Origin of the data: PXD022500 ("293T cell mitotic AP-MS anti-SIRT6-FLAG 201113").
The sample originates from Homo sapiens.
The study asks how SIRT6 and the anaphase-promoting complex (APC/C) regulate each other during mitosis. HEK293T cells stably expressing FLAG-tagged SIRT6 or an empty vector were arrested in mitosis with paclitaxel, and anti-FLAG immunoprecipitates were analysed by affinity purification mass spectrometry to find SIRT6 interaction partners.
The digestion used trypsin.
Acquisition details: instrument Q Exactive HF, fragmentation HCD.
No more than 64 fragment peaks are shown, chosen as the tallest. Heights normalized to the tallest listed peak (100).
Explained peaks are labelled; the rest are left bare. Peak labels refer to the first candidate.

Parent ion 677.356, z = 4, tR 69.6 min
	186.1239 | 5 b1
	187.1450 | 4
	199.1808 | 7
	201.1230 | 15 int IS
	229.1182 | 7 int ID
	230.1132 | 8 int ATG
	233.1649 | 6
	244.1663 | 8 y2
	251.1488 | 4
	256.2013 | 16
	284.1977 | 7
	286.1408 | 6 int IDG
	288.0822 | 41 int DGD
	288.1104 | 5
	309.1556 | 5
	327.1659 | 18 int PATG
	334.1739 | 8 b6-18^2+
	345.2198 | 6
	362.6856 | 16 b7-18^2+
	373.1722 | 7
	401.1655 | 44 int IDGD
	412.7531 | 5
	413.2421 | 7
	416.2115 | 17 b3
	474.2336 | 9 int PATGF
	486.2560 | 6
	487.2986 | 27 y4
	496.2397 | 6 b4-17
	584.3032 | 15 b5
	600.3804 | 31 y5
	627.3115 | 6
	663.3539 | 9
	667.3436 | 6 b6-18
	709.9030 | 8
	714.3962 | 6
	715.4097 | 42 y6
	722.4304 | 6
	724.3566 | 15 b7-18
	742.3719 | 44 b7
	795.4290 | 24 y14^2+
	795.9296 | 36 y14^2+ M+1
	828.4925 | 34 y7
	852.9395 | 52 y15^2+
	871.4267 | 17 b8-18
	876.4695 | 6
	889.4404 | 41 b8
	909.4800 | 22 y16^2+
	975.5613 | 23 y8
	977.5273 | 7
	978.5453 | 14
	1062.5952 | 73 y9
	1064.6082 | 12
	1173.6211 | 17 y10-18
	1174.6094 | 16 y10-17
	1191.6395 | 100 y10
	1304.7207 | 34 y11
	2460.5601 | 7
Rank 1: (cam)-KTEPATGFIDGDLIESFLDISRPK (0.80); K(cam)TEPATGFIDGDLIESFLDISRPK (0.10)
Positional isomers that this scan does not fully resolve.
Protein: DNA damage-binding protein 1 (DDB1, Q16531)
Location: 1081-1104
Protein's organism: Homo sapiens